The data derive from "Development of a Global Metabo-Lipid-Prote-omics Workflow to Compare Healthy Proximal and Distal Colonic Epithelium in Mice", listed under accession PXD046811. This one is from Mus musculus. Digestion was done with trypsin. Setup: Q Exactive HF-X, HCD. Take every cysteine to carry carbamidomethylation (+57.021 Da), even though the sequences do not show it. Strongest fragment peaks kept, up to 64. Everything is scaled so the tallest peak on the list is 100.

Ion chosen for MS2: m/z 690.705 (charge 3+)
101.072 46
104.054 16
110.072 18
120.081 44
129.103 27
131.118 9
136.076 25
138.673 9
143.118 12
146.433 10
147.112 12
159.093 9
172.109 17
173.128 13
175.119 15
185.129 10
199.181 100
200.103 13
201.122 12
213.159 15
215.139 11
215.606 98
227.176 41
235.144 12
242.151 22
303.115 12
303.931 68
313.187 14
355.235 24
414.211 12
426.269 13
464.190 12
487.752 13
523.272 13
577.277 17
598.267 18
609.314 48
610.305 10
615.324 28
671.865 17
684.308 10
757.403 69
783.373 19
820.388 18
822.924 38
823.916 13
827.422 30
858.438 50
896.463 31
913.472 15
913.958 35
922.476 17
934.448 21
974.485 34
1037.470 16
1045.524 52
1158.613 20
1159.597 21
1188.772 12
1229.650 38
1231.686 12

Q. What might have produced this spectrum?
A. ILQAMGNIALAFHLLCER
Confidence: 0.99

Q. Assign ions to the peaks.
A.
175.119,y1
464.190,y3
577.277,y4
827.422,y6
414.211,y6++
974.485,y7
487.752,y7++
1045.524,y8
523.272,y8++
1158.613,y9
1229.650,y10
615.324,y10++
671.865,y11++
757.403,y13++
822.924,y14++
858.438,y15++
922.476,y16++
227.176,b2
355.235,b3
426.269,b4
913.472,y16-H2O++
913.958,y16-NH3++
199.181,a2
172.109,internal-QA-CO
185.129,internal-IA
200.103,internal-QA
242.151,internal-LQ
303.115,internal-MGN
313.187,internal-LQA
101.072,immonium Q
104.054,immonium M
110.072,immonium H
120.081,immonium F

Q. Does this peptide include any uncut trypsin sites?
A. Zero.

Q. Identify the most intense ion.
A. The annotation at m/z 199.181 is a2, which stands for the first 2 residues (IL), charge 1+, minus CO.

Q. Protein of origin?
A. Actin-histidine N-methyltransferase (Setd3, Q91WC0), residues 148 to 165.